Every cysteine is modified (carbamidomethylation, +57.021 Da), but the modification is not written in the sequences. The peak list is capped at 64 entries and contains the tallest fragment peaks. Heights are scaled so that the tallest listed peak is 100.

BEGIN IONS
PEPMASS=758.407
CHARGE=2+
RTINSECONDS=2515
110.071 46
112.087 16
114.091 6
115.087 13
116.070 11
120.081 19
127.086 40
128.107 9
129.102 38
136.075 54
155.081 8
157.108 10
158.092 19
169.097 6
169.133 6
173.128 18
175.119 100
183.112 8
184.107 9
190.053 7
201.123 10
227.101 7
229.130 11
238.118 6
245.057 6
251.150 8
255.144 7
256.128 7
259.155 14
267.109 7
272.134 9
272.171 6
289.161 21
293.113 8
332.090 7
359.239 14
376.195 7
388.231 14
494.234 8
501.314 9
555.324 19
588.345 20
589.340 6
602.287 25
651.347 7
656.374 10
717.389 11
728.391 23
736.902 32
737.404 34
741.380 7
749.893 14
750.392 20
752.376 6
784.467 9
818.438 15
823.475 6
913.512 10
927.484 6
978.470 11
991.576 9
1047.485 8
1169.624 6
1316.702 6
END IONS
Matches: {"(+43.01)-RFGGKYLYEIAR": 0.75, "RFGGK(+43.01)YLYEIAR": 0.10}
Protein: Albumin (ALB, A0A6I9IHM8) | Precursor neutral mass: 1514.799 Da
Fragment annotation (first sequence): 112.087 is immonium R-NH3; 120.081 is immonium F; 136.075 is immonium Y; 157.108 is y1-H2O; 158.092 is y1-NH3; 175.119 is y1; 229.130 is y2-NH3; 359.239 is y3; 651.347 is y5; 749.893 is prec-NH3 2+; 750.392 is prec-NH3 2+ isotope; 752.376 is b6; 927.484 is y7; 1169.624 is y10; 1316.702 is y11

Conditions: The sample originates from Vicugna pacos. Experimental condition: material: follicular fluid; time: preovulatory (7-9 mm follicles). Digestion was done with trypsin. Mass spectrometer: Q Exactive. Fragmentation method: HCD.